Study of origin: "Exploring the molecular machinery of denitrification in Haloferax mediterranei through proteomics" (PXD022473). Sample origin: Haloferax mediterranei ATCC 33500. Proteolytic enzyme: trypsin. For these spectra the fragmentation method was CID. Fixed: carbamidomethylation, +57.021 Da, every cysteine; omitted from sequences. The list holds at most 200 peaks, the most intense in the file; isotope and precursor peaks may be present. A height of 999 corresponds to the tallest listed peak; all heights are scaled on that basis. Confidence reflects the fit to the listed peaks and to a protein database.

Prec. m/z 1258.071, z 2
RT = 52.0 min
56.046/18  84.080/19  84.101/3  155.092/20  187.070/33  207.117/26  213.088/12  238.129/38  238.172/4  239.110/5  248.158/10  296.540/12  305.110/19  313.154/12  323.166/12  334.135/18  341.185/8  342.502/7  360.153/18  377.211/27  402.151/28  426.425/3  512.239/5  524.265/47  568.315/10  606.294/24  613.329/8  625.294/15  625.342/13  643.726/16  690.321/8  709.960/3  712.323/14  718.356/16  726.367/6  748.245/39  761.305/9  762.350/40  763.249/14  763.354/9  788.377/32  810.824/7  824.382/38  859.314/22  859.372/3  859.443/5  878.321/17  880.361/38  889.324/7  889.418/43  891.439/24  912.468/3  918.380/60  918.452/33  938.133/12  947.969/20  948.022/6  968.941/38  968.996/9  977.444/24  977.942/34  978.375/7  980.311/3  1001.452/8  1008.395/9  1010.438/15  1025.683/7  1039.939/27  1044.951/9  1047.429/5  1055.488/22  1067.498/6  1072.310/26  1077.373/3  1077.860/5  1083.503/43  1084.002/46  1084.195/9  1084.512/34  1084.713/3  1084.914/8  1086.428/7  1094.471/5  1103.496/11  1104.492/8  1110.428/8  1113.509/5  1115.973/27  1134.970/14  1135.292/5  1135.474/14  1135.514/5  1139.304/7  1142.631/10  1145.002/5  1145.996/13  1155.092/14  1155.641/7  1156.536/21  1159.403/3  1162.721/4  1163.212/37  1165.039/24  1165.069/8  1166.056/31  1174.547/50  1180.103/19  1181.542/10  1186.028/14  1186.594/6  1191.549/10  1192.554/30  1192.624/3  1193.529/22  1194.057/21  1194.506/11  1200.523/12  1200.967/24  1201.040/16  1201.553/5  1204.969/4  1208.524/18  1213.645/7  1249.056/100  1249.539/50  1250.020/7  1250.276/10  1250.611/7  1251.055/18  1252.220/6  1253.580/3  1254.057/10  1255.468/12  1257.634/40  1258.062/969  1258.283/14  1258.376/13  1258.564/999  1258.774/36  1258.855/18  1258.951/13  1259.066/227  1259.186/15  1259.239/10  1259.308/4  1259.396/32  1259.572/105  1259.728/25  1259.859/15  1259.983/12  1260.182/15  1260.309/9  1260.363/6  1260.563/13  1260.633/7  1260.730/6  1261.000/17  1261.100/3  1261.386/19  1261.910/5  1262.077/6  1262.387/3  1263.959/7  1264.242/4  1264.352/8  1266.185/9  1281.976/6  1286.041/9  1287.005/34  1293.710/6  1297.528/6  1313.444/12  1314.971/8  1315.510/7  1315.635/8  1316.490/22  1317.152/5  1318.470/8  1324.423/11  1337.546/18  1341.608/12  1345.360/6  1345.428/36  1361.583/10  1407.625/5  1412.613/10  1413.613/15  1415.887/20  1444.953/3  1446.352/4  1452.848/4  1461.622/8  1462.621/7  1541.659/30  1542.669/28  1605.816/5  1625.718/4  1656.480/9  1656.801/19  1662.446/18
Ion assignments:
ion	m/z
prec 2+ 13C	1258.564
prec 2+	1258.062
prec-H2O 2+	1249.056
b11	1174.547
prec-NH3 2+	1249.539
y4	524.265
y19 2+ 13C	1084.002
y19 2+	1083.503
y13-H2O 2+	762.350
y17-NH3 2+	968.941
y19 2+ 13C2	1084.512
y17 2+ 13C	977.942
b2	187.070
y13	1541.659
y13 13C	1542.669
y20 2+	1165.039
y17 2+	977.444
b11-H2O	1156.536
K-NH3 immonium	84.080
y12 13C	1413.613
y21 2+	1200.523
y11	1341.608
b10	1103.496
y2	248.158
y21-H2O 2+	1191.549
y12	1412.613
b10 13C	1104.492
b14	1461.622
b14 13C	1462.621
Peptide call: DAYPDKGNLEAGETYEHTFETK - 0.90
PTMs: none
Chemical formula: C110H159N27O41
Monoisotopic mass: 2514.1187 Da
Bonds covered: 10 of 21
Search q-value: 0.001
Protein's organism: Haloferax mediterranei
Neutral mass: 2514.127 Da
Order not shown by the fragments: P4-D5, K6-L9, G12-T14, Y15-T18, F19-E20, T21-K22